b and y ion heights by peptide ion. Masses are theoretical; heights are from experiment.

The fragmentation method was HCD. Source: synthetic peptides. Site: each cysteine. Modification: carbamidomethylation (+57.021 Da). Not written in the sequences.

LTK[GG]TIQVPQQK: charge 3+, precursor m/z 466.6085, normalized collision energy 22
```text
147.113[1] <y1+>
215.139[5] <b2+>
250.645[21] <y4++>
275.171[3] <y2+>
300.179[3] <y5++>
336.208[4] <b5++>
364.208[2] <y6++>
400.237[24] <b6++>
403.230[2] <y3+>
449.771[7] <b7++>
457.277[3] <b3+>
500.283[100] <y4+>
558.325[4] <b4+>
592.343[6] <y9++>
599.351[20] <y5+>
642.867[5] <y10++>
671.409[7] <b5+>
727.410[9] <y6+>
799.467[22] <b6+>
898.536[4] <b7+>
```

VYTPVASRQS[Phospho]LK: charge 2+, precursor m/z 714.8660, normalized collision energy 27
```text
147.113[10] <y1+>
260.197[9] <y2+>
263.139[63] <b2+>
364.187[38] <b3+>
533.276[100] <y9++>
560.308[4] <b5+>
583.800[61] <y10++>
665.332[22] <y11++>
798.387[8] <y6+>
869.424[20] <y7+>
874.478[4] <b8+>
1002.537[5] <b9+>
1065.545[64] <y9+>
1166.593[15] <y10+>
```

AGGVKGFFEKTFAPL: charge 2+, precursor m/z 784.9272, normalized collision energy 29
```text
186.087[4] <b3+>
229.155[100] <y2+>
285.156[7] <b4+>
300.192[12] <y3+>
413.251[2] <b5+>
470.272[3] <b6+>
511.277[1] <b10++>
561.801[5] <b11++>
617.341[7] <b7+>
635.335[5] <b12++>
642.853[5] <y11++>
670.854[12] <b13++>
676.403[2] <y6+>
719.380[3] <b14++>
764.409[5] <b8+>
893.452[8] <b9+>
952.514[2] <y8+>
1021.547[5] <b10+>
1122.594[3] <b11+>
1156.604[3] <y10+>
1269.663[6] <b12+>
1284.699[2] <y11+>
1340.700[27] <b13+>
```

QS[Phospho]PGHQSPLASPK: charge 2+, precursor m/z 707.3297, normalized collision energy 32
```text
147.113[20] <y1+>
244.166[100] <y2+>
296.064[5] <b2+>
331.198[42] <y3+>
402.235[10] <y4+>
482.764[31] <y9++>
511.275[4] <y10++>
515.319[4] <y5+>
559.801[64] <y11++>
612.372[25] <y6+>
699.404[26] <y7+>
827.462[29] <y8+>
964.521[7] <y9+>
1118.595[16] <y11+>
```

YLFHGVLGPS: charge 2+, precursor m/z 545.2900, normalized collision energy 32
```text
106.050[4] <y1+>
203.103[100] <y2+>
260.124[37] <y3+>
277.155[6] <b2+>
373.208[5] <y4+>
444.242[1] <b8++>
492.769[1] <b9++>
561.282[10] <b4+>
618.303[35] <b5+>
666.357[1] <y7+>
717.372[46] <b6+>
813.425[7] <y8+>
830.456[23] <b7+>
887.477[44] <b8+>
926.509[2] <y9+>
```

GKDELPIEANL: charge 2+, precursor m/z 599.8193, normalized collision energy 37
```text
132.102[31] <y1+>
186.124[32] <b2+>
246.145[44] <y2+>
301.151[31] <b3+>
317.182[8] <y3+>
320.669[39] <b6++>
377.211[4] <b7++>
430.193[34] <b4+>
441.732[7] <b8++>
446.225[5] <y4+>
477.251[2] <b9++>
543.277[100] <b5+>
640.330[48] <b6+>
656.361[22] <y6+>
753.414[42] <b7+>
882.457[27] <b8+>
953.494[12] <b9+>
1067.537[4] <b10+>
```

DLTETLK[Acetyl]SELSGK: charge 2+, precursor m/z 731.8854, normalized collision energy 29
```text
229.118[33] <b2+>
291.166[17] <y3+>
330.166[21] <b3+>
404.250[14] <y4+>
502.785[19] <y9++>
617.830[13] <y11++>
620.325[57] <y6+>
790.430[72] <y7+>
903.515[42] <y8+>
1004.562[100] <y9+>
1133.605[52] <y10+>
1234.652[37] <y11+>
```

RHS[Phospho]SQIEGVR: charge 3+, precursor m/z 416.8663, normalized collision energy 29
```text
147.587[9] <b2++>
175.119[27] <y1+>
231.086[4] <b3++>
274.187[4] <y2+>
294.167[31] <b2+>
331.209[56] <y3+>
338.632[17] <b5++>
460.251[100] <y4+>
573.336[47] <y5+>
676.256[14] <b5+>
701.394[3] <y6+>
788.426[2] <y7+>
```